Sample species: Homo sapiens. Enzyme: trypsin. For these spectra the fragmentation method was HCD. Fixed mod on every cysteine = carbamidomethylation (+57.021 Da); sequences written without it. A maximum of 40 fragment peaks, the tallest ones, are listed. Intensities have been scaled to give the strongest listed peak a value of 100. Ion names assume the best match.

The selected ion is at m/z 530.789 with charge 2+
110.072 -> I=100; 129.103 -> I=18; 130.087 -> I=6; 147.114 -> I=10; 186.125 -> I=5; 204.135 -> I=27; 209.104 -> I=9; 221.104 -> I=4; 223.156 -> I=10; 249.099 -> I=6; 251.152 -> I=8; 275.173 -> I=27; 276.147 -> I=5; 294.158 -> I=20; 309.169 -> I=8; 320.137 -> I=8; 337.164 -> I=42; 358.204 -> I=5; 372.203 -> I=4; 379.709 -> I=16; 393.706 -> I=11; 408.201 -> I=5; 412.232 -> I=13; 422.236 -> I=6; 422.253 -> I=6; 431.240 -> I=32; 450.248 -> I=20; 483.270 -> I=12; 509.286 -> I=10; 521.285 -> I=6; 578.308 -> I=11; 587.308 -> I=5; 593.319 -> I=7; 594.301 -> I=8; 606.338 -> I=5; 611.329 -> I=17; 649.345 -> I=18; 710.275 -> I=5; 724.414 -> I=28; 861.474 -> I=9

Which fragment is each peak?
147.114 y1 +K, 204.135 y2 +G, 275.173 y3 +A, 412.232 y4 +H, 483.270 y5 +A, 611.329 y6 +Q, 724.414 y7 +I, 861.474 y8 +H, 431.240 y8^2+, 337.164 b3 +(carb)-GVH, 450.248 b4 +I, 578.308 b5 +Q, 649.345 b6 +A, 393.706 b7^2+ +H, 129.103 y1-H2O, 130.087 y1-NH3, 186.125 y2-H2O, 594.301 y6-NH3, 309.169 a3, 422.253 a4, 209.104 AH internal, 223.156 HI-CO internal, 251.152 HI internal, 408.201 QAHA internal, 110.072 imm(H)

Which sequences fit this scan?
(carb)-GVHIQAHAGK - 99%

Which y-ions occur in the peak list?
y1, y2, y3, y4, y5, y6, y7 and y8.

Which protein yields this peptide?
Gamma-sarcoglycan (SGCG, Q13326), residues 208 to 217.

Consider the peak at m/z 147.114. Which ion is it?
That peak, m/z 147.114, is y1: the last residue (K), charge 1+.